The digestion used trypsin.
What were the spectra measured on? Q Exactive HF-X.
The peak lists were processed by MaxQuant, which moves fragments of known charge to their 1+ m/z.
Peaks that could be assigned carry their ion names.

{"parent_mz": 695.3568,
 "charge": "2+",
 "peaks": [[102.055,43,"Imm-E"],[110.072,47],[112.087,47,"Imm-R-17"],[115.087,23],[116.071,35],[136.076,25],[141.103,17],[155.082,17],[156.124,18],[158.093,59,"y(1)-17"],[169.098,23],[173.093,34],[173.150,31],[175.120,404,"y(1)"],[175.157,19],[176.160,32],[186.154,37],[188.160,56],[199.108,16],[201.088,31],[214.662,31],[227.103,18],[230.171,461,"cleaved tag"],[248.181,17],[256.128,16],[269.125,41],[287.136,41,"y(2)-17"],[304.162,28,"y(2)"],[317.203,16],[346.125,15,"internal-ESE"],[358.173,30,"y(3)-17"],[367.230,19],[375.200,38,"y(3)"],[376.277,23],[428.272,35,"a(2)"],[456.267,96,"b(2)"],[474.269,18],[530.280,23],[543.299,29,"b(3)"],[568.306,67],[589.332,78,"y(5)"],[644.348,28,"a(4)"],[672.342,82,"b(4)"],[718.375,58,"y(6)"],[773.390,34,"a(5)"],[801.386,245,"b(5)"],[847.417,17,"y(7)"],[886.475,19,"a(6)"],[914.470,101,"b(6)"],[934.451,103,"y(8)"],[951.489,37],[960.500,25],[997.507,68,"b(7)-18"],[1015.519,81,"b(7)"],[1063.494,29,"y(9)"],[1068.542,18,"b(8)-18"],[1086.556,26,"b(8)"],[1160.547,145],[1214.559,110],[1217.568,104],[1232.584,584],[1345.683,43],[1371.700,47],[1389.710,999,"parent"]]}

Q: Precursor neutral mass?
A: It comes to 1388.699 Da, via (m/z − 1.00728) × 2.

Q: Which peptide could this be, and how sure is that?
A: [+229.1629]-PESEELTAER
How sure: 99%

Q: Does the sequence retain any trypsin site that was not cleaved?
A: Count: 0.